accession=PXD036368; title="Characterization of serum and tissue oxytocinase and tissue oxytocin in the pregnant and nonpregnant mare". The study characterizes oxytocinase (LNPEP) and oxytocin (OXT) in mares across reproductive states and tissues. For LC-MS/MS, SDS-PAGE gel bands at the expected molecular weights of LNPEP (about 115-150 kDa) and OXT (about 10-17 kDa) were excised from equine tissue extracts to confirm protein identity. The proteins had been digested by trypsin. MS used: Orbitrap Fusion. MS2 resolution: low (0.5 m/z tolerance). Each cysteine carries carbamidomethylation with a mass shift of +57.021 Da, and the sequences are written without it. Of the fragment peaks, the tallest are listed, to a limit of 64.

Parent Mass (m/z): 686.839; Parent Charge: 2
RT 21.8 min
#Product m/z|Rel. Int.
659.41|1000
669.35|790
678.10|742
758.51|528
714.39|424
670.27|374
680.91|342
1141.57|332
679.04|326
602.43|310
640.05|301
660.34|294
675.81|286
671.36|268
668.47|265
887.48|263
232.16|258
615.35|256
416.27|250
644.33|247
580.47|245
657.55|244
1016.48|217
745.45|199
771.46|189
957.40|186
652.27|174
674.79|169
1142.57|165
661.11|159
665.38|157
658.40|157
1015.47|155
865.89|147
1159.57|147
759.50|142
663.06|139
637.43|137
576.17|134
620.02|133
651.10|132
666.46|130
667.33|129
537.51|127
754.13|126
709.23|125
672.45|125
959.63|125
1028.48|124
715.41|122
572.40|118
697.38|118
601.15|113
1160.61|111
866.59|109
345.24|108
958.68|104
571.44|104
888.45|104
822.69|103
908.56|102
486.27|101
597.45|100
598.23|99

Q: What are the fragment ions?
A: {"232.16": "y2 +GR", "345.24": "y3 +L", "416.27": "y4 +A", "602.43": "y6 +GE", "659.41": "y7 +G", "1159.57": "y11", "580.47": "y11++", "637.43": "y12++ +N", "714.39": "b6", "771.46": "b7 +G", "957.40": "b9 +GE", "1028.48": "b10 +A", "1141.57": "b11 +L", "697.38": "b6-NH3", "678.10": "parent-H2O++", "660.34": "y7 iso1", "715.41": "b6 iso1", "1160.61": "y11 iso1"}

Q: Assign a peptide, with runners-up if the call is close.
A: {"VNEEEIGGEALGR": 0.99}